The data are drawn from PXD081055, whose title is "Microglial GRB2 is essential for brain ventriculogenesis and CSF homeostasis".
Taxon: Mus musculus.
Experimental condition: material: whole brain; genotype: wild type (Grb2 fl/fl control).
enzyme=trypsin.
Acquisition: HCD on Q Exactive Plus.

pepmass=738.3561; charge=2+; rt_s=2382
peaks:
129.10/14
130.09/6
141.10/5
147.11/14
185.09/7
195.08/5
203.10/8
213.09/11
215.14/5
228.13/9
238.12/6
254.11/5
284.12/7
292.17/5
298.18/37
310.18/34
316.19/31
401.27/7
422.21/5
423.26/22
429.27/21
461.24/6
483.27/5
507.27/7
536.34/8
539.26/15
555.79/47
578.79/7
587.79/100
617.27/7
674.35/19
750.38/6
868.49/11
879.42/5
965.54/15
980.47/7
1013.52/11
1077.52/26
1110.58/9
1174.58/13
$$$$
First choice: ETAPPTETNLGM[Oxidation]AK
Confidence: 0.99
Could also be: none in contention
PTMs: oxidation on M12
Molecular formula: C61H102N16O24S
Error: +0.2 ppm
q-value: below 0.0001
Protein: Microtubule-associated protein 4 (Map4, P27546)
Protein positions: 459-472
Organism: Mus musculus
Annotated peaks:
y1	147.11
y4	422.21
y7	750.38
y8	879.42
y9	980.47
y10	1077.52
y10 2+	539.26
y11	1174.58
y11 2+	587.79
y1-H2O	129.10
y1-NH3	130.09
y10-CH4SO	1013.52
y10-CH4SO 2+	507.27
y11-CH4SO	1110.58
y11-CH4SO 2+	555.79
y11-H2O 2+	578.79
b2-H2O	213.09
b3-H2O	284.12
a2	203.10